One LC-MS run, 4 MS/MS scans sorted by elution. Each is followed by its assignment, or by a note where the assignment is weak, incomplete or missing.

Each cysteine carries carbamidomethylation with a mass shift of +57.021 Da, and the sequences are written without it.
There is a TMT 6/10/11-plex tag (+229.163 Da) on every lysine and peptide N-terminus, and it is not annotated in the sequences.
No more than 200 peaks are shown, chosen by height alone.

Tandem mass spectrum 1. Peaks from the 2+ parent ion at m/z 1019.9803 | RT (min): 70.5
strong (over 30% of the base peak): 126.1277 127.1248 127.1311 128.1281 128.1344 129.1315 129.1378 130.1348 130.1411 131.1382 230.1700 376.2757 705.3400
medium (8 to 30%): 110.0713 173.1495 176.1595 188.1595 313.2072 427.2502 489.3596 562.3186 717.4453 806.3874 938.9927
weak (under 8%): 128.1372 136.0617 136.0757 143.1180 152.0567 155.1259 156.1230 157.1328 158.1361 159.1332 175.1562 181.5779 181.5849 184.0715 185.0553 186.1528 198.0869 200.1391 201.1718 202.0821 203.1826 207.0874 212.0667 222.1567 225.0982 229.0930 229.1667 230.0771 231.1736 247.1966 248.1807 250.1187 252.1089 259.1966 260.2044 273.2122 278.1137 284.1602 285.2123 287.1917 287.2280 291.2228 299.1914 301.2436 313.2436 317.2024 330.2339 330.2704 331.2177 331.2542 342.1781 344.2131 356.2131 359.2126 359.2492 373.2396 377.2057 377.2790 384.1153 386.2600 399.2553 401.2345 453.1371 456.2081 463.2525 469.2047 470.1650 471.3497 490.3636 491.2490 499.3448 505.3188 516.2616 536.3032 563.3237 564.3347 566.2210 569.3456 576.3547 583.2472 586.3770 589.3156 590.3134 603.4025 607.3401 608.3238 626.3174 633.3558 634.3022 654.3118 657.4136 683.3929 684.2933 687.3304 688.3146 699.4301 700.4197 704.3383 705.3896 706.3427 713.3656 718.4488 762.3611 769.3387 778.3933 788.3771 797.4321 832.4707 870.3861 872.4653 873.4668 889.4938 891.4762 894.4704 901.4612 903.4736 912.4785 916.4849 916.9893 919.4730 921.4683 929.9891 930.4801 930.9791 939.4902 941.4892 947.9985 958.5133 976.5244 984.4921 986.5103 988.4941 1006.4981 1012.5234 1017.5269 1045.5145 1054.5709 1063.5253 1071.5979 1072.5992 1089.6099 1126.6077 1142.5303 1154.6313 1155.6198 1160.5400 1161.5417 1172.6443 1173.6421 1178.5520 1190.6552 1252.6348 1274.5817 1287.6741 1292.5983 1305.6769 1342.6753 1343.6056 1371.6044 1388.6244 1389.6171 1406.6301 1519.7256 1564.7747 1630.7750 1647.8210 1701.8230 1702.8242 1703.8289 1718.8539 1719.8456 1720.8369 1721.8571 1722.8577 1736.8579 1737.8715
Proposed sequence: M(+15.99)NYDTLS(+79.97)GDNNIK
How sure: favoured, 80%
Could also be: M(+15.99)NYDT(+79.97)LSGDNNIK (outside chance, 15%)
Identified fragments for the first candidate:
126.13 → tag reporter
127.12 → tag reporter
127.13 → tag reporter
128.13 → tag reporter
128.13 → tag reporter
128.14 → tag reporter
129.13 → tag reporter
129.14 → tag reporter
130.13 → tag reporter
130.14 → tag reporter
131.14 → tag reporter
136.08 → imm Y
230.17 → tag ion
231.17 → tag ion+i
342.18 → int. NNI
359.25 → y1-NH3
376.28 → y1
377.21 → b1
377.28 → y1+i
427.25 → b2-CH4SO
453.14 → int. LS(+79.97)GD
463.25 → a2
471.35 → y2-H2O
489.36 → y2
490.36 → y2+i
491.25 → b2
536.30 → y8-H3PO4^2
586.38 → y3-NH3
590.31 → b3-CH4SO
603.40 → y3
626.32 → a3
654.31 → b3
699.43 → y4-H2O
700.42 → y4-NH3
705.34 → b4-CH4SO
706.34 → b4-CH4SO+i
717.45 → y4
718.45 → y4+i
769.34 → b4
806.39 → b5-CH4SO
832.47 → y5
870.39 → b5
872.47 → y6-NH3
873.47 → y6-NH3+i
889.49 → y6
919.47 → b6-CH4SO
958.51 → y7-H3PO4
1071.60 → y8-H3PO4
1072.60 → y8-H3PO4+i
1172.64 → y9-H3PO4
1173.64 → y9-H3PO4+i
1287.67 → y10-H3PO4
1564.77 → y12-H3PO4

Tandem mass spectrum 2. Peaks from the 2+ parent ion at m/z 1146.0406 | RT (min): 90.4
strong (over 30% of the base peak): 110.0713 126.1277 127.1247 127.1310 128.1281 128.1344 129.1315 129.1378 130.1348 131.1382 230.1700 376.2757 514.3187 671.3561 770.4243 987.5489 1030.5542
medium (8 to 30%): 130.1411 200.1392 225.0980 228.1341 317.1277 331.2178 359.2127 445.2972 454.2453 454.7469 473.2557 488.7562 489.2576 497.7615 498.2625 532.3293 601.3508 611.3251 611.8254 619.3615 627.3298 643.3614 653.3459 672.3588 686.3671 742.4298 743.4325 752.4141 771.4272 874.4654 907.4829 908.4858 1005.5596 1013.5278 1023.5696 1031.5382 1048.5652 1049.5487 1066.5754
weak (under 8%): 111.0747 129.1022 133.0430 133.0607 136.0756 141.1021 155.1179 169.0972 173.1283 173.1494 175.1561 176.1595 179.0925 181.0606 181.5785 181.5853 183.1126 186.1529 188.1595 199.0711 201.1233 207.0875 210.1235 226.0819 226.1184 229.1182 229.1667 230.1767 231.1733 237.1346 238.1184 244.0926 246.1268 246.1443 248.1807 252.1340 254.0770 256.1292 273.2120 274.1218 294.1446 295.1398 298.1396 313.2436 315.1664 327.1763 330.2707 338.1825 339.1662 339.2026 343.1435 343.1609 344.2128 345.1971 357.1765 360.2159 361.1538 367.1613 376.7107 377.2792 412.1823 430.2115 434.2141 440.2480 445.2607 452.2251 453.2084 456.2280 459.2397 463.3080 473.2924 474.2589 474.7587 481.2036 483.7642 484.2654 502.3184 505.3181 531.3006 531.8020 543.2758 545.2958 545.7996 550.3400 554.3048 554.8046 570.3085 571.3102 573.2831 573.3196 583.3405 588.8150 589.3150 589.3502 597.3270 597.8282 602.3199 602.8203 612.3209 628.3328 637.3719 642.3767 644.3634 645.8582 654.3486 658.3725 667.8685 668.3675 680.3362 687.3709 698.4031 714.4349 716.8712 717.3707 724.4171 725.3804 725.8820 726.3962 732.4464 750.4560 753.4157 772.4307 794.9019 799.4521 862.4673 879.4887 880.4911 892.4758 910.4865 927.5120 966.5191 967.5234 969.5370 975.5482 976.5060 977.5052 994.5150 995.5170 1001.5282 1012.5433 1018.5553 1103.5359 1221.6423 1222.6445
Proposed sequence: ENPTVHSLNIDS(+79.97)SVENLN
How sure: uncertain, 45%
Could also be: ENPTVHSLNIDSS(+79.97)VENLN (uncertain, 40%)
Identified fragments for the first candidate:
110.07 → imm H
111.07 → imm H+i
126.13 → tag reporter
127.12 → tag reporter
127.13 → tag reporter
128.13 → tag reporter
128.13 → tag reporter
129.13 → tag reporter
129.14 → tag reporter
130.13 → tag reporter
130.14 → tag reporter
131.14 → tag reporter
133.06 → y1
228.13 → y2-H2O
229.12 → y2-NH3
230.17 → tag ion
231.17 → tag ion+i
246.14 → y2
315.17 → int. SLN
331.22 → a1
338.18 → int. TVH
339.17 → int. ENL-H2O
343.16 → y3-NH3
357.18 → int. ENL
359.21 → b1
360.22 → b1+i
445.26 → a2
452.23 → int. HSLN
456.23 → b2-NH3
473.26 → b2
474.26 → b2+i
570.31 → b3
571.31 → b3+i
602.32 → b9-H2O^2
611.33 → b9^2
643.36 → a4
644.36 → a4+i
653.35 → b4-H2O
654.35 → b4-H2O+i
667.87 → b10^2
671.36 → b4
672.36 → b4+i
716.87 → b11-NH3^2
717.37 → b11-NH3^2+i
725.38 → b11^2
742.43 → a5
743.43 → a5+i
752.41 → b5-H2O
753.42 → b5-H2O+i
770.42 → b5
771.43 → b5+i
772.43 → b5+2i
879.49 → a6
880.49 → a6+i
907.48 → b6
908.49 → b6+i
966.52 → a7
967.52 → a7+i
976.51 → b7-H2O
977.51 → b7-H2O+i
994.52 → b7
1221.64 → b9

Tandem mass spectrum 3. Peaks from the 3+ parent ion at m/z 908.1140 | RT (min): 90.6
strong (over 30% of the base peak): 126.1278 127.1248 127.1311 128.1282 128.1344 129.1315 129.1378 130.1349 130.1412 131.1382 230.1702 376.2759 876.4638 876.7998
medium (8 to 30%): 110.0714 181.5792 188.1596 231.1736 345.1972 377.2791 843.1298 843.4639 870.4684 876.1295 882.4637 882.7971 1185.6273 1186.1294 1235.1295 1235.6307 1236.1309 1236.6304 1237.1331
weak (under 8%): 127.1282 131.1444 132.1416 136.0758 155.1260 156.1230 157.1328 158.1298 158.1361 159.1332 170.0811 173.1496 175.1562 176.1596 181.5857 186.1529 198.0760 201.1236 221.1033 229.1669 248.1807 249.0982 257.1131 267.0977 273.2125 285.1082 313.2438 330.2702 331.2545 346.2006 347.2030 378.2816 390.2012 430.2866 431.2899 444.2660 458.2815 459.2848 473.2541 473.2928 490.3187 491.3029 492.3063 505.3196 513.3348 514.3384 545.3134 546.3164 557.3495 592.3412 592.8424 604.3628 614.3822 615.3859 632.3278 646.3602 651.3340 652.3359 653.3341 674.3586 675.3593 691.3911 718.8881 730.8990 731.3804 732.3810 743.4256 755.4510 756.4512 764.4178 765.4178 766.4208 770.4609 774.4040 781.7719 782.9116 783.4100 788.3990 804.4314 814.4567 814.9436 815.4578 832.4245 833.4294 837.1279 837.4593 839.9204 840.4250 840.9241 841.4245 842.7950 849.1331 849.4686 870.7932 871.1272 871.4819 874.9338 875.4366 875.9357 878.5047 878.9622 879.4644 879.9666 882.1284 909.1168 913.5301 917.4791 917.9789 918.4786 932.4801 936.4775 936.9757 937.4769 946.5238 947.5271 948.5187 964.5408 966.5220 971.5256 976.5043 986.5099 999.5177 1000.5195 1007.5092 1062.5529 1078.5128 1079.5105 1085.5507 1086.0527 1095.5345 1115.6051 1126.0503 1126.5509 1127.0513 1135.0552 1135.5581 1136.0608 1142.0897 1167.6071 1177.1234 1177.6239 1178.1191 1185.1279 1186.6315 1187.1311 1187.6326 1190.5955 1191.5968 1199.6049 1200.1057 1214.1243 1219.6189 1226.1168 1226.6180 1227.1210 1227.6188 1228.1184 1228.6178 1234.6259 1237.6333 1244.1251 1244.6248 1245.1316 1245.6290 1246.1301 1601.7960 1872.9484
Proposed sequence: DISEGTMNKEDS(+79.97)LICDK
How sure: secure, 99%
Identified fragments:
126.13 → tag reporter
127.12 → tag reporter
127.13 → tag reporter
127.13 → tag reporter
128.13 → tag reporter
128.13 → tag reporter
129.13 → tag reporter
129.14 → tag reporter
130.13 → tag reporter
130.14 → tag reporter
131.14 → tag reporter
131.14 → tag reporter
132.14 → tag reporter+i
230.17 → tag ion
231.17 → tag ion+i
345.20 → b1
346.20 → b1+i
347.20 → b1+2i
376.28 → y1
377.28 → y1+i
378.28 → y1+2i
430.29 → a2
431.29 → a2+i
458.28 → b2
459.28 → b2+i
473.29 → y2-H2O
491.30 → y2
492.31 → y2+i
545.31 → b3
546.32 → b3+i
646.36 → a4
651.33 → y3
652.34 → y3+i
653.33 → y3+2i
674.36 → b4
675.36 → b4+i
731.38 → b5
764.42 → y4
804.43 → a6
832.42 → b6
833.43 → b6+i
839.92 → b11^2
840.43 → b11^2+i
840.92 → b11^2+2i
841.42 → b11^2+3i
946.52 → y6-H3PO4
947.53 → y6-H3PO4+i
1190.60 → y8-H3PO4
1191.60 → y8-H3PO4+i

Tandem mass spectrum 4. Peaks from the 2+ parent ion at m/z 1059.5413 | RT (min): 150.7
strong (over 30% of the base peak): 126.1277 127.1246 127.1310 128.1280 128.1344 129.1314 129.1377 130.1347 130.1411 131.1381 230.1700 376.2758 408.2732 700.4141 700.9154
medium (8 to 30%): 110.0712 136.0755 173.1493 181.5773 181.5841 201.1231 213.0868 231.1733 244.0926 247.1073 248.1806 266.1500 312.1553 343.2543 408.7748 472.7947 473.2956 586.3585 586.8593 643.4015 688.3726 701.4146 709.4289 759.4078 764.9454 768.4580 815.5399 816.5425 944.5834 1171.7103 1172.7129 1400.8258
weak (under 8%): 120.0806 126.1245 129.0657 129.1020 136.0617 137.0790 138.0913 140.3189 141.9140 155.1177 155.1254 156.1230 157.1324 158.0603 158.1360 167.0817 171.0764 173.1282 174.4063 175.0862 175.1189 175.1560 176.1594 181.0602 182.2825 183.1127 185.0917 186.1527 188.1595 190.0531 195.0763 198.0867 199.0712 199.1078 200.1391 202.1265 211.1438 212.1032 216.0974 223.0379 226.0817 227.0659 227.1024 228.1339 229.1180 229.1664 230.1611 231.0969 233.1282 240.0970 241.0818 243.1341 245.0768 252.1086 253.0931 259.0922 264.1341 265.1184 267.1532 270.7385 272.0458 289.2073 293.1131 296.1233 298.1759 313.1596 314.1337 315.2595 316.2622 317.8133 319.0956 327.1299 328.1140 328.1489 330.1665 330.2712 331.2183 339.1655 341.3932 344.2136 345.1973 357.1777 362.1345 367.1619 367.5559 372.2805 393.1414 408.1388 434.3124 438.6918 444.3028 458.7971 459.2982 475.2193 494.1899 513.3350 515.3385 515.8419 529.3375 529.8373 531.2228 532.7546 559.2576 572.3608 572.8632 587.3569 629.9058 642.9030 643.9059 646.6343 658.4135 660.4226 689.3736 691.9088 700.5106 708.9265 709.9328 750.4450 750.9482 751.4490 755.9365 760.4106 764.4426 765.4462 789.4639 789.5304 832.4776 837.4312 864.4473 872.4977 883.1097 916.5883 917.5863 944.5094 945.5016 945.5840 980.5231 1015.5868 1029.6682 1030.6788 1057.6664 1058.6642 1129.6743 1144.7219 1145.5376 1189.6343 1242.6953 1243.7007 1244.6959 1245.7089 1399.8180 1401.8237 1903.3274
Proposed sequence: LKDELNLDQYES(+79.97)I
How sure: secure, 98%
Identified fragments:
126.12 → tag reporter
126.13 → tag reporter
127.12 → tag reporter
127.13 → tag reporter
128.13 → tag reporter
128.13 → tag reporter
129.13 → tag reporter
129.14 → tag reporter
130.13 → tag reporter
130.14 → tag reporter
131.14 → tag reporter
136.08 → imm Y
137.08 → imm Y+i
201.12 → y2-H3PO4
202.13 → y2-H3PO4+i
230.17 → tag ion
231.17 → tag ion+i
315.26 → a1
330.17 → y3-H3PO4
343.25 → b1
586.36 → b6^2
586.86 → b6^2+i
587.36 → b6^2+2i
642.90 → b7^2
700.41 → b8^2
700.51 → b2
755.94 → b9-NH3^2
764.44 → b9^2
815.54 → b3
816.54 → b3+i
916.59 → a4
944.58 → b4
945.58 → b4+i
1029.67 → a5
1030.68 → a5+i
1057.67 → b5
1058.66 → b5+i
1171.71 → b6
1172.71 → b6+i
1399.82 → b8

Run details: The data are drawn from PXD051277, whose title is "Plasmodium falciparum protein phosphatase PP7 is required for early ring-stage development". The sample analysed here came from Plasmodium falciparum 3D7. Sample details: strain: 3D7 DiCre PP7-HA:loxP; material: schizonts (saponin-lysed parasite pellet); medium: RPMI 1640 with Albumax II in human erythrocytes; extract: SMOAC phosphopeptide enrichment, basic reversed-phase fractionation; tmt channels: vehicle (DMSO) vs rapamycin-induced PP7 disruption, 5 each; fraction: fraction 4. Cleavage enzyme: trypsin. For these measurements the instrument was Orbitrap Eclipse and fragmentation was done by HCD.